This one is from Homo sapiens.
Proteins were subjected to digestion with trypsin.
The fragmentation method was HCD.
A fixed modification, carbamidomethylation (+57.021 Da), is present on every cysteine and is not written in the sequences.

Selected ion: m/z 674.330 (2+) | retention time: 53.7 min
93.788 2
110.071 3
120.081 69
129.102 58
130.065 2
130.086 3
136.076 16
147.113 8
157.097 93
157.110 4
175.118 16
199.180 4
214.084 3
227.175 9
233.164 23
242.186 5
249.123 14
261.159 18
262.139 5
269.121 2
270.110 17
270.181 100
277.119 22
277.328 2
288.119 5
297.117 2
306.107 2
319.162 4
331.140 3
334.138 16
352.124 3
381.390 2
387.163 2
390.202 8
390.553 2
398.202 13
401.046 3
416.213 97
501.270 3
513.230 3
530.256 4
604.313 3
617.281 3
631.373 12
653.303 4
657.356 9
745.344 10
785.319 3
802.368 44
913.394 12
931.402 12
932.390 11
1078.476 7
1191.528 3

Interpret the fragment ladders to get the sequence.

The precursor ion at m/z 674.330 carries charge 2+, so its neutral mass is 1346.645 Da.

We read the y series from the C-terminus, starting from water plus a proton (19.018):
y1 147.113: +128.095 = K
y2 262.139: +115.026 = D
y3 319.162: +57.023 = G
y4 416.213: +97.051 = P
y5 530.256: +114.043 = N
y? 745.344: +215.088 = possibly N + T, or Q + S
y? 802.368: +57.024 = G
y? 931.402: +129.034 = E
y? 1078.476: +147.074 = F
From the final y ion to the full peptide (MH+): 269.18 = possibly L/I + R

The b series goes from the N-terminus, and its starting value is a proton (1.007):
b? 157.097: +156.090 = possibly R, or G + V
b? 270.181: +113.084 = L/I

Putting the steps together: [156.090]LFEG[215.088]NPGDK. This is not a full sequence. L = Leu or Ile.

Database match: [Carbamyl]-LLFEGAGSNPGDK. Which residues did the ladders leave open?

Gap 156.090 -> [Carbamyl]-L (156.090)
Gap 215.088 -> AGS (215.091)
Peptide mass: 1346.647 Da (calculated).

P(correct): 99%
Peak assignments:
mz,ion
270.181,b2
416.213,y4
157.097,b1
120.081,immonium F
129.102,a1
802.368,y9
233.164,int. LF-CO
277.119,int. FE
261.159,int. LF
270.110,int. PGD
334.138,int. FEG
249.123,int. FE-CO
398.202,y4-H2O
913.394,y10-H2O
931.402,y10
745.344,y8
147.113,y1
390.202,int. LFE
1078.476,y11
262.139,y2
242.186,a2
530.256,y5
319.162,y3
513.230,y5-NH3
130.086,y1-NH3